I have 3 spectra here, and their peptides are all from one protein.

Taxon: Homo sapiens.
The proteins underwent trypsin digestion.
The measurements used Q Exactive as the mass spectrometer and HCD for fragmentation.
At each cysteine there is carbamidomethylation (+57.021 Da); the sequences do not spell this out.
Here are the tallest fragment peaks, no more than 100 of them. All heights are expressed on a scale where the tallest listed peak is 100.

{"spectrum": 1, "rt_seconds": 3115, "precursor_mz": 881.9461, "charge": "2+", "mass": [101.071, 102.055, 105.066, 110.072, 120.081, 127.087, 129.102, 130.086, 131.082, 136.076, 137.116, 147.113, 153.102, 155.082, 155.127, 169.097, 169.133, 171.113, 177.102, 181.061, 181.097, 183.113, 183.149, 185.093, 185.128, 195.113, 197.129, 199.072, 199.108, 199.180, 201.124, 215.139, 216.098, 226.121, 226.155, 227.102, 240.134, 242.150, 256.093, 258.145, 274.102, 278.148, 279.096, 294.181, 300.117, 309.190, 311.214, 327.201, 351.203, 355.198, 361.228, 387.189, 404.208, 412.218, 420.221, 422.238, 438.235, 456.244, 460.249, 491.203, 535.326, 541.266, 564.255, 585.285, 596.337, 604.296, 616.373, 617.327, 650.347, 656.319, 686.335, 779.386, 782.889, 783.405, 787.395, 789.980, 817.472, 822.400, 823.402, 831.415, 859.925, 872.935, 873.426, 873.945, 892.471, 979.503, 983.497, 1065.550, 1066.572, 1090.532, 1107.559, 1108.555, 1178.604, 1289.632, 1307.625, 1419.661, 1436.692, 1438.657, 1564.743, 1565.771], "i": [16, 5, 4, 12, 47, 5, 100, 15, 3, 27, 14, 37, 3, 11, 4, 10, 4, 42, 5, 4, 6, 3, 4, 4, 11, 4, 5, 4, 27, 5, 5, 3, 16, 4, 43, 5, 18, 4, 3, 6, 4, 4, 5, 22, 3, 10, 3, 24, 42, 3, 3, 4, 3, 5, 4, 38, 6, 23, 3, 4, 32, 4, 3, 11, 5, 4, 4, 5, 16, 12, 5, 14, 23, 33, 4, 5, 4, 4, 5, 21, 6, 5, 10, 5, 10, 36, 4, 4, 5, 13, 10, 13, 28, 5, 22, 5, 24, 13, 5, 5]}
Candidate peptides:
- TPKEEAQSLEDLAGFK, confident
Peak annotations:
147.113	y1
294.181	y2
351.203	y3
422.238	y4
535.326	y5
650.347	y6
779.386	y7
892.471	y8
979.503	y9
1107.559	y10
1178.604	y11
1307.625	y12
1436.692	y13
782.889	y14 2+
831.415	y15 2+
199.108	b2
327.201	b3
456.244	b4
585.285	b5
656.319	b6
129.102	y1-H2O
130.086	y1-NH3
1090.532	y10-NH3
1289.632	y12-H2O
1419.661	y13-NH3
822.400	y15-H2O 2+
181.097	b2-H2O
309.190	b3-H2O
438.235	b4-H2O
171.113	a2
872.935	parent-H2O 2+
873.426	parent-NH3 2+
183.113	int. SL-H2O
185.128	int. LA
201.124	int. SL
216.098	int. QS
226.155	int. PK
240.134	int. KE-H2O
242.150	int. LAG
258.145	int. KE
355.198	int. PKE
387.189	int. KEE
101.071	Imm-Q
102.055	Imm-E
120.081	Imm-F
1108.555	y10 M+1

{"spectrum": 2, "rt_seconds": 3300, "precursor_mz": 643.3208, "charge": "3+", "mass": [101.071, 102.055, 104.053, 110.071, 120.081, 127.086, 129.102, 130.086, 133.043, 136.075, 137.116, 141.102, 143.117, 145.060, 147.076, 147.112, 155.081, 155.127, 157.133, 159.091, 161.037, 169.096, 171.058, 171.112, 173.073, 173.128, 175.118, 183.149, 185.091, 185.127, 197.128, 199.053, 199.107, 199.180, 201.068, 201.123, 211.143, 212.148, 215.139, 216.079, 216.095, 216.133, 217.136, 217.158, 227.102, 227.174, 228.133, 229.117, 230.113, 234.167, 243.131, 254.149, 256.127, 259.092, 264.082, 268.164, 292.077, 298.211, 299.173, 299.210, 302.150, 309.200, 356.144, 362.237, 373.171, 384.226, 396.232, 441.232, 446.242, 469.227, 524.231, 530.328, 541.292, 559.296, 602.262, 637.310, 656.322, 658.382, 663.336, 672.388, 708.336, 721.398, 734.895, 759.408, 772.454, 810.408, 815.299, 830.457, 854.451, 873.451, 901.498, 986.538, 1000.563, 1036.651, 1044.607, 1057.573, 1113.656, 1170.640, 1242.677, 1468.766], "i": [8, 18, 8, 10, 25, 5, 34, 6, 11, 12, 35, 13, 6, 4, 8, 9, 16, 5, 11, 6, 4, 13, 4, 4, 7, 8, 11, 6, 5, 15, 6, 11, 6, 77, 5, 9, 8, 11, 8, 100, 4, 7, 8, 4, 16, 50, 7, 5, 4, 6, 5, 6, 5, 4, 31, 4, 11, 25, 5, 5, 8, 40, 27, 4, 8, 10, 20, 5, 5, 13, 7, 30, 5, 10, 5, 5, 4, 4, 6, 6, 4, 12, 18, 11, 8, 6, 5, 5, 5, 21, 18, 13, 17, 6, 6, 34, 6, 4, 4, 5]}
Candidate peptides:
- CMPAPEEIVEELPASKK, confident
Peak annotations:
147.112	y1
362.237	y3
530.328	y5
772.454	y7
901.498	y8
1000.563	y9
1113.656	y10
1242.677	y11
1468.766	y13
734.895	y13 2+
292.077	b2
815.299	b7
129.102	y1-H2O
130.086	y1-NH3
133.043	a1
264.082	a2
637.310	parent-H2O 3+
102.055	Imm-E
104.053	Imm-M

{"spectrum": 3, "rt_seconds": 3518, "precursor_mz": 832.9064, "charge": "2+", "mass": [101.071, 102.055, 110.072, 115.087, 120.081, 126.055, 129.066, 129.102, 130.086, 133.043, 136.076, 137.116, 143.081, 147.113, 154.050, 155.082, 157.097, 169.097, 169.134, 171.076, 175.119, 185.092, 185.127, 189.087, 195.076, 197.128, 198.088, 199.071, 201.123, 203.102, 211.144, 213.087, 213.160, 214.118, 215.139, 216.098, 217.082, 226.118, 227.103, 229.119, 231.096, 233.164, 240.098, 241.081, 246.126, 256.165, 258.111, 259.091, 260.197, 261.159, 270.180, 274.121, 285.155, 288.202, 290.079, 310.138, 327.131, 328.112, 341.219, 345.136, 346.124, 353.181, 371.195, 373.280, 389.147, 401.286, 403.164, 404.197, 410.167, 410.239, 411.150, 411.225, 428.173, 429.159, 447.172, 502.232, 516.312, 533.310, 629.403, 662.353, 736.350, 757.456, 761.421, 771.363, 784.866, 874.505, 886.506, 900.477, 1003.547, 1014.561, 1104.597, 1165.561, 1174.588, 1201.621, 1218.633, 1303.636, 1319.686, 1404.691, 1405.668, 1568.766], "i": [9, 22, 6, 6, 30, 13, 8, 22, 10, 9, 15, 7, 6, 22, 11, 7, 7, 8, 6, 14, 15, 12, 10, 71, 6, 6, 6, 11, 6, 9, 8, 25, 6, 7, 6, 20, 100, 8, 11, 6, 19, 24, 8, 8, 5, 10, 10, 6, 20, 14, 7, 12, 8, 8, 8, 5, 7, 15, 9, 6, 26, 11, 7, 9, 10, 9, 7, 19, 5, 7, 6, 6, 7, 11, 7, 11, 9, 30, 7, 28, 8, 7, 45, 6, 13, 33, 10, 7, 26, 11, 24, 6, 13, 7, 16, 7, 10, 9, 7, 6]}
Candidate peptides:
- SEETNTEIVECILK, confident
Peak annotations:
147.113	y1
260.197	y2
373.280	y3
533.310	y4
662.353	y5
761.421	y6
874.505	y7
1003.547	y8
1104.597	y9
1218.633	y10
1319.686	y11
217.082	b2
346.124	b3
447.172	b4
129.102	y1-H2O
130.086	y1-NH3
1201.621	y10-NH3
199.071	b2-H2O
328.112	b3-H2O
429.159	b4-H2O
189.087	a2
198.088	int. TN-H2O
201.123	int. VE-CO
203.102	int. ET-CO
213.087	int. ET-H2O
213.160	int. IV
216.098	int. TN
229.119	int. VE
231.096	int. ET
241.081	int. EE-H2O
246.126	int. CI-CO
259.091	int. EE
274.121	int. CI
290.079	int. EC
389.147	int. VEC
403.164	int. ECI
502.232	int. IVEC
102.055	Imm-E
133.043	Imm-C(cam)

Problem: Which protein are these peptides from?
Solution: Proliferation marker protein Ki-67 (MKI67, P46013).